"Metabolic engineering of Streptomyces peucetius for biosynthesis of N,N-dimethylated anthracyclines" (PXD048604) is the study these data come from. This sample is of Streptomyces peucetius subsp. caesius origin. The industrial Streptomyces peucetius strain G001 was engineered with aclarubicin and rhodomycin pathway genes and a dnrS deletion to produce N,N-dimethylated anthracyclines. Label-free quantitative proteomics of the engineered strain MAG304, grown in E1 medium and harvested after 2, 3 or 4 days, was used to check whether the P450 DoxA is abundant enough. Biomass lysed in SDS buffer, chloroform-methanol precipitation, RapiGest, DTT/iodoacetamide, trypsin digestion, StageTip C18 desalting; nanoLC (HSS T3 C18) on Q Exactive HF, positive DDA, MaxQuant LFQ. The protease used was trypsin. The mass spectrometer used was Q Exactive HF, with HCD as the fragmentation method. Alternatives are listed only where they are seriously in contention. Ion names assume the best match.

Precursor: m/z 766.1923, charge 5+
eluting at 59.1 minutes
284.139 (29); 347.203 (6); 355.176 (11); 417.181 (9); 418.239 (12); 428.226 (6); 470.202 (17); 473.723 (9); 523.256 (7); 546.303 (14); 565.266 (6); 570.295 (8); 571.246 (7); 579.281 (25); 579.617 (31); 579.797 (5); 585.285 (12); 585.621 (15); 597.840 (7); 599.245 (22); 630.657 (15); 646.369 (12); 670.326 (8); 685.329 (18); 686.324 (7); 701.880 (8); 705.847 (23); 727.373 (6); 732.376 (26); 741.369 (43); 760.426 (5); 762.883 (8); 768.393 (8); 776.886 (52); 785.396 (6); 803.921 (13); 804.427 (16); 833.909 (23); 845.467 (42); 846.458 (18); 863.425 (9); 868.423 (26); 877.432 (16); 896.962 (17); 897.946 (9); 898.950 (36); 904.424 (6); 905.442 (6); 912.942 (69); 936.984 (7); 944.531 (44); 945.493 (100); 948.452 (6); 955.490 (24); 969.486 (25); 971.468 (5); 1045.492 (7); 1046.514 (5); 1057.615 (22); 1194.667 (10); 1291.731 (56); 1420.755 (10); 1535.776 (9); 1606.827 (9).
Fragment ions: 945.49 [y16 2+], 912.94 [b19 2+], 1291.73 [y11], 776.89 [b16 2+], 944.53 [y8], 741.37 [b15 2+], 845.47 [y7], 284.14 [internal-PW], 732.38 [y6], 868.42 [b18-H2O 2+], 969.49 [b20 2+], 705.85 [b14 2+], 833.91 [b17 2+], 599.25 [internal-PWADE], 1057.62 [y9], 685.33 [b7], 470.20 [internal-PWAD], 896.96 [y15 2+], 804.43 [y14 2+ isotope], 877.43 [b18 2+], 630.66 [y16 3+], 585.62 [b18 3+ isotope], 546.30 [y5], 803.92 [y14 2+], 585.29 [b18 3+], 646.37 [y11 2+], 418.24 [y4], 355.18 [internal-PWA], 1194.67 [y10], 1420.76 [y12], 1606.83 [y14], 1535.78 [y13], 670.33 [b13 2+], 570.30 [b6], 701.88 [y12-H2O 2+], 768.39 [y13 2+], 936.98 [y16-NH3 2+], 597.84 [y10 2+], 565.27 [b11 2+], 347.20 [y3], 904.42 [b19-NH3 2+], 428.23 [b4]
Interpretation: RAAEAADC(cam)AGRPLAAANSALPWADEPHLVLWQAATR, 0.99
Molecular formula: C167H260N52O50S
Share of listed intensity explained: 78%
Observed mass: 3825.925 Da
Order taken from the database: R1-E4, C8-R11, P12-L13, A34-R36